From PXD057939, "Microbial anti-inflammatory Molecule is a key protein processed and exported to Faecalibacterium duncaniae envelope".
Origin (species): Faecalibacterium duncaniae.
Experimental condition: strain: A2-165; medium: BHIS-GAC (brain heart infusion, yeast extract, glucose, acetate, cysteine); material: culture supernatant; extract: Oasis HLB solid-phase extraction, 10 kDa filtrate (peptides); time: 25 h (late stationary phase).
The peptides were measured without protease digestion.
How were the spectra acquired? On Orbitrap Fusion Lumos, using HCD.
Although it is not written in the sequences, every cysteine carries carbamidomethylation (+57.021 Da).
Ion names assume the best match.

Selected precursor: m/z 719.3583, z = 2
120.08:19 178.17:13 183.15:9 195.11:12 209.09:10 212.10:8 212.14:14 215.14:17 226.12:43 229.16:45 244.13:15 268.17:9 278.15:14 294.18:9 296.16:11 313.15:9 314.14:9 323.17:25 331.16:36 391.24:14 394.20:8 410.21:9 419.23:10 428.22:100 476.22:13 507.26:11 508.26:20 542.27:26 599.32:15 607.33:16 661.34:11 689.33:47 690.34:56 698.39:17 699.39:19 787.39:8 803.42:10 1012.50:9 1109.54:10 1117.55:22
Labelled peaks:
ion	m/z
immonium F	120.08
b2	209.09
int. PPT-H2O	278.15
a3	294.18
int. PPT	296.16
y3-H2O	313.15
y3-NH3	314.14
int. PPQ	323.17
y3	331.16
a4	391.24
y4-H2O	410.21
b4	419.23
y4	428.22
int. PPTVM[Oxidation]	542.27
b6-H2O	599.32
int. PPTVM[Oxidation]F	689.33
b7-H2O	698.39
Matches: {"[Gln->pyro-Glu]-QPLPPTVM[Oxidation]FPPQS": "good, 90%"}
Theoretical neutral mass: 1436.7010 Da | Precursor mass error: +0.7 ppm | Share of listed intensity explained: 49% | Protein match: Beta-casein (CSN2, P02666) | Protein positions: 164-176 | Species: Bos taurus | Observed mass: 1436.702 Da | Order taken from the database: Q1-P2, L3-P4, P5-F9, P11-S13